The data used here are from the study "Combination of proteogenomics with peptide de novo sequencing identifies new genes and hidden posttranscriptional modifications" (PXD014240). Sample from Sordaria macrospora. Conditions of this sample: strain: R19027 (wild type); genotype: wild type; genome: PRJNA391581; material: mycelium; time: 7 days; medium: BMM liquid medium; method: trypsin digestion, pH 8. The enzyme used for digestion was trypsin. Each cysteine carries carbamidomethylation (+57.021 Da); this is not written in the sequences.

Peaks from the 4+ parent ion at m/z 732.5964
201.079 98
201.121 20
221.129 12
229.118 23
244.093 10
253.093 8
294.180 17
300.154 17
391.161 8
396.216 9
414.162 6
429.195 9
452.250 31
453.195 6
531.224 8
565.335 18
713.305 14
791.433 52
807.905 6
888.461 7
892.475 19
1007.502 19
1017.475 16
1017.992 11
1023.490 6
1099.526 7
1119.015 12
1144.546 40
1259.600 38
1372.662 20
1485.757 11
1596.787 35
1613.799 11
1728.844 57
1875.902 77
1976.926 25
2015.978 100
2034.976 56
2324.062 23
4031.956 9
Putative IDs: {"AEVEGTSGYGTFDQLIDHDTPELGTFK": "99%"}
PTMs: none; Calculated monoisotopic mass: 2926.3509 Da; Precursor mass error: +1.9 ppm; Bonds covered: 17 of 26; Protein match: Serine peptidase (SMACR_09286, A0A8S8ZHI9); Position in protein: 43-69; Protein's organism: Sordaria macrospora
Fragment matches: 294.180 y2 | 452.250 y4 | 565.335 y5 | 791.433 y7 | 396.216 y7²⁺ | 892.475 y8 | 1007.502 y9 | 1144.546 y10 | 1259.600 y11 | 1372.662 y12 | 1485.757 y13 | 1613.799 y14 | 1728.844 y15 | 1875.902 y16 | 1976.926 y17 | 1017.475 y18²⁺ | 300.154 b3 | 429.195 b4 | 1596.787 y14-NH3 | 2015.978 y18-H2O | 1119.015 y20-NH3²⁺ | 2324.062 y21-NH3 | 713.305 b8-H2O | 201.121 internal EV-CO | 229.118 internal EV | 244.093 internal DQ | 253.093 internal DH | 391.161 internal FDQ